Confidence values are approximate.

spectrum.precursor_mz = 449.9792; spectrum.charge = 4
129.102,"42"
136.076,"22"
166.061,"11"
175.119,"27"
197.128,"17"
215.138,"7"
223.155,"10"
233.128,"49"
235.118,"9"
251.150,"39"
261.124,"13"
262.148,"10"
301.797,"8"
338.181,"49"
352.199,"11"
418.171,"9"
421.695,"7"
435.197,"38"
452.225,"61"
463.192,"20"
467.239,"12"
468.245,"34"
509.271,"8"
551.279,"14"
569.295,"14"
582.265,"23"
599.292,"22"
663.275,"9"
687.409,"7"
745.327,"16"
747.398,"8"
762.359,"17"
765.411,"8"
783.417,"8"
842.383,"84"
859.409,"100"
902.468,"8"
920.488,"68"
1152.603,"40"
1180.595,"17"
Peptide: ELKDTTLHPYFNYR
Conf.: good, 90%
Modified residues: none
Calculated monoisotopic mass: 1795.8893 Da
Backbone bonds with an ion: 6 of 13
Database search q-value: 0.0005
Peaks accounted for: 136.076 is Imm-Y, 175.119 is y(1), 215.138 is a(2), 223.155 is int. LH-CO, 233.128 is int. PY-CO, 235.118 is b(4)-NH3++, 251.150 is int. LH, 261.124 is int. PY, 338.181 is y(2), 352.199 is int. TLH, 421.695 is y(6)-NH3++, 435.197 is y(3)-NH3, 452.225 is y(3), 468.245 is b(4)-H2O, 509.271 is b(9)-H2O++, 569.295 is b(5)-H2O, 582.265 is y(4)-NH3, 599.292 is y(4), 745.327 is y(5)-NH3, 762.359 is y(5), 783.417 is b(7)-H2O, 842.383 is y(6)-NH3, 859.409 is y(6), 920.488 is b(8)-H2O, 1180.595 is b(10)-H2O

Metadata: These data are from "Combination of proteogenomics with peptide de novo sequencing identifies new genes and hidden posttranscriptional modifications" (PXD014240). Species: Sordaria macrospora. Conditions of this sample: strain: R19027 (wild type); genotype: wild type; genome: PRJNA391581; material: mycelium; time: 7 days; medium: BMM liquid medium; method: trypsin digestion, pH 8. Proteolysis was carried out with trypsin.